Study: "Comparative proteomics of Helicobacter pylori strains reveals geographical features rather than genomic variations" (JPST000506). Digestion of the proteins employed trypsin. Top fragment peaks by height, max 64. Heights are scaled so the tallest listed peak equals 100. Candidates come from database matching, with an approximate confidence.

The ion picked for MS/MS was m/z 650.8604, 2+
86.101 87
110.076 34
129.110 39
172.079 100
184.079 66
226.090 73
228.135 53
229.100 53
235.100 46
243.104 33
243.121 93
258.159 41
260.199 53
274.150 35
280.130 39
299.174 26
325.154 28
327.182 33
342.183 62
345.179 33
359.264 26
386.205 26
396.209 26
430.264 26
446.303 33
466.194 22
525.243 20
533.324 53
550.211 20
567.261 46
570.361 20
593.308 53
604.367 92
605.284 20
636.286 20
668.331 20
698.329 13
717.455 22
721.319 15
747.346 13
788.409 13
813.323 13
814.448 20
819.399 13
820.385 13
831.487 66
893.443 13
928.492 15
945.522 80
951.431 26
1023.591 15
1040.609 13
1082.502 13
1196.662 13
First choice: NGALNNIASSVLK (0.99)
Modified residues: none
Chemical formula: C55H97N17O19
Calculated mass: 1299.7147 Da
Cleavages seen: 9 of 12
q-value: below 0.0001
Protein match: 2,3-bisphosphoglycerate-independent phosphoglycerate mutase (gpmI, P56196)
Observed mass: 1299.706 Da
Residues whose order the peaks leave open: N1-A3, L12-K13
Peak labels:
| m/z | ion |
|---|---|
| 260.20 | y(2) +LK |
| 359.26 | y(3) +V |
| 446.30 | y(4) +S |
| 533.32 | y(5) +S |
| 604.37 | y(6) +A |
| 717.46 | y(7) +I |
| 831.49 | y(8) +N |
| 945.52 | y(9) +N |
| 243.10 | b(3) +NGA |
| 814.45 | y(8)-17 |
| 928.49 | y(9)-17 |
| 1040.61 | y(10)-18 |
| 226.09 | b(3)-17 |
| 567.26 | b(6)-17 |
| 299.17 | int. ALN |
| 345.18 | int. ASSV |
| 386.21 | int. NIAS |